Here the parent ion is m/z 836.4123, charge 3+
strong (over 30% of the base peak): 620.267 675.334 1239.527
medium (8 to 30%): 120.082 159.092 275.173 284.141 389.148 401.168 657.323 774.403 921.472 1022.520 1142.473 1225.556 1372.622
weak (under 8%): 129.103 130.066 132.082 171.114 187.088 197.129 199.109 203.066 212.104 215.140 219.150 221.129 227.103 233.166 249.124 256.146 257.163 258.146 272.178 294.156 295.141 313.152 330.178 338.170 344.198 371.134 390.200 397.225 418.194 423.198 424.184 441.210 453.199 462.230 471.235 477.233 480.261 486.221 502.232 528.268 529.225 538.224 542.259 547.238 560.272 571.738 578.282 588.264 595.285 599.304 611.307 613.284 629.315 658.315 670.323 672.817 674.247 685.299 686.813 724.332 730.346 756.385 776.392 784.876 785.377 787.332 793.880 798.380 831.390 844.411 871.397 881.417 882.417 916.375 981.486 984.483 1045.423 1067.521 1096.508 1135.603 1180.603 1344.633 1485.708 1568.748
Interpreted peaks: 275.173 = y2 | 390.200 = y3 | 477.233 = y4 | 578.282 = y5 | 675.334 = y6 | 338.170 = y6++ | 774.403 = y7 | 921.472 = y8 | 1022.520 = y9 | 1135.603 = y10 | 203.066 = b2 | 389.148 = b3 | 502.232 = b4 | 882.417 = b8 | 981.486 = b9 | 1096.508 = b10 | 1225.556 = b11 | 613.284 = b11++ | 1372.622 = b12 | 686.813 = b12++ | 1485.708 = b13 | 793.880 = b14++ | 129.103 = y1-H2O | 257.163 = y2-H2O | 258.146 = y2-NH3 | 187.088 = y3-NH3++ | 560.272 = y5-H2O | 657.323 = y6-H2O | 756.385 = y7-H2O | 371.134 = b3-H2O | 670.323 = b6-H2O | 1568.748 = b14-H2O | 784.876 = b14-H2O++ | 1344.633 = a12 | 171.114 = internal-PT-CO | 197.129 = internal-VP | 199.109 = internal-PT | 215.140 = internal-LT | 221.129 = internal-TF-CO | 249.124 = internal-TF | 294.156 = internal-VGH | 344.198 = internal-FVP | 401.168 = internal-PTSD | 529.225 = internal-PTSDQ | 120.082 = imm. F | 159.092 = imm. W | 785.377 = b14-H2O++ isotope
First choice: SDWLSVGHVDEFLTFVPTSDQK
Confidence: very high
Close rivals: none found
Modifications: none; Chemical formula: C114H167N27O37; Mass error: +5.4 ppm; Matched intensity: 62%; Protein: Protein-arginine deiminase type-1 (PADI1, Q9ULC6)

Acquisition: Source organism: Homo sapiens. Ions fragmented via HCD.